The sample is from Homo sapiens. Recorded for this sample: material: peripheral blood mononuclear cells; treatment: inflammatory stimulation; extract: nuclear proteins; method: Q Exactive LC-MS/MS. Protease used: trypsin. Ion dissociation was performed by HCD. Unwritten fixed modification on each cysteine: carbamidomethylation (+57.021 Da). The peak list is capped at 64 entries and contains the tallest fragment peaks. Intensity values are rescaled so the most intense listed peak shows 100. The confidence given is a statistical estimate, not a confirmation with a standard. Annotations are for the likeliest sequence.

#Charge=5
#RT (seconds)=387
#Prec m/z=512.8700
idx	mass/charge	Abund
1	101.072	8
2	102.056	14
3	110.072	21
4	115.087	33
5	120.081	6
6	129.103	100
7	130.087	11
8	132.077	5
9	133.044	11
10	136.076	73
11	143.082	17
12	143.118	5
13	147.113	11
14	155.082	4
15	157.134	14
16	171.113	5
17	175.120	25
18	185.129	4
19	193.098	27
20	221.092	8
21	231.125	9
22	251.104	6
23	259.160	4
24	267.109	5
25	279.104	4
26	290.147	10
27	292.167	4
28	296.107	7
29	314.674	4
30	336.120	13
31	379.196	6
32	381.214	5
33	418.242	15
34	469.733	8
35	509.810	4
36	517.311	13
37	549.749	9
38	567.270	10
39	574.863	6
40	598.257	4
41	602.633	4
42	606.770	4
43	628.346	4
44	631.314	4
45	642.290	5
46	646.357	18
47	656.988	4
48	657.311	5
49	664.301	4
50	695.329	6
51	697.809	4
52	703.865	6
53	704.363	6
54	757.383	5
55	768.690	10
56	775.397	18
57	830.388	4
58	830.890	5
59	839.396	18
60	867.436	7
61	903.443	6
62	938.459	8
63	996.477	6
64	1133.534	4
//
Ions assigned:
  175.120 y1 +R
  290.147 y2 +D
  418.242 y3 +K
  517.311 y4 +V
  259.160 y4++
  646.357 y5 +E
  775.397 y6 +E
  938.459 y7 +Y
  469.733 y7++
  549.749 y8++ +C
  606.770 y9++ +N
  642.290 y10++ +A
  129.103 b2++ +KK
  574.863 b10++
  628.346 y5-H2O
  314.674 y5-H2O++
  757.383 y6-H2O
  379.196 y6-H2O++
  598.257 y9-NH3++
  697.809 y11-H2O++
  509.810 b9-NH3++
  143.118 int(GI-CO)
  171.113 int(GI)
  267.109 int(HE)
  102.056 Imm-E
  110.072 Imm-H
  133.044 Imm-C(cam)
  136.076 Imm-Y
Top hit: KKLTGIKHELQ(+0.98)ANCYEEVKDR
How sure: 0.95
Modifications: deamidation on Q11
Molecular formula: C110H182N32O36S
Calculated monoisotopic mass: 2559.3115 Da
Mass error: +0.8 ppm
Explained intensity: 58%
From protein: Cofilin-1 (CFL1, P23528)
Organism: Homo sapiens
Observed mass: 2559.314 Da
Residues the ladder does not order: L3-L10